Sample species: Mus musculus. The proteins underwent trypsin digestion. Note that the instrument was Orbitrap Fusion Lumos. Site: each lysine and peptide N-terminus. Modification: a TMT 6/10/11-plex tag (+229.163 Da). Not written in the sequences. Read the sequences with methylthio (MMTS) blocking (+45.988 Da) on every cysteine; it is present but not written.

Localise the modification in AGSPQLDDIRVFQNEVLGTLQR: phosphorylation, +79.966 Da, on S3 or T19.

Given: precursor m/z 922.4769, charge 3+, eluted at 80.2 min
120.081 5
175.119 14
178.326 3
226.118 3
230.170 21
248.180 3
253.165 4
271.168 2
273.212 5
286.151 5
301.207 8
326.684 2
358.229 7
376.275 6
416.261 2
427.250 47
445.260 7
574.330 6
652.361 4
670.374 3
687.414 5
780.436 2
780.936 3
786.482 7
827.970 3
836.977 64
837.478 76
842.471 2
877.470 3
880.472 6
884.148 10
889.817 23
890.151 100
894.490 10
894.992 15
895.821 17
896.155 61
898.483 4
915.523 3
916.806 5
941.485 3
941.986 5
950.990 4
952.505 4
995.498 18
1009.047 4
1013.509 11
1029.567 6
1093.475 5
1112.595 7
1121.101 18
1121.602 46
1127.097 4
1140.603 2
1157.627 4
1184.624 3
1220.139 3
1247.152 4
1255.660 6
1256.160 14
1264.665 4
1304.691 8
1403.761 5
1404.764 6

y14(2+) at 836.977, y15(2+) at 894.490 and y19(2+) at 1121.101 will fit S3 but will not fit T19. AGS(ph)PQLDDIRVFQNEVLGTLQR, modified at S3.

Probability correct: 0.99
Marked peaks: 120.081: Imm-F, 175.119: y1, 226.118: int(PQ), 230.170: intact tag, 273.212: a1, 286.151: y2-17, 301.207: b1, 358.229: b2, 416.261: y3, 427.250: b3-98, 574.330: y5, 652.361: b5-98, 687.414: y6, 780.436: y13(2+), 780.936: y13(2+) M+1, 786.482: y7, 827.970: y14-18(2+), 836.977: y14(2+), 837.478: y14(2+) M+1, 880.472: b7-98, 889.817: prec-98(3+), 894.490: y15(2+), 894.992: y15(2+) M+1, 915.523: y8, 916.806: prec-17(3+), 941.485: b15-98(2+), 941.986: b15-98(2+) M+1, 995.498: b8-98, 1029.567: y9, 1093.475: b8, 1112.595: y19-17(2+), 1121.101: y19(2+), 1121.602: y19(2+) M+1, 1140.603: y10-17, 1157.627: y10, 1304.691: y11, 1403.761: y12, 1404.764: y12 M+1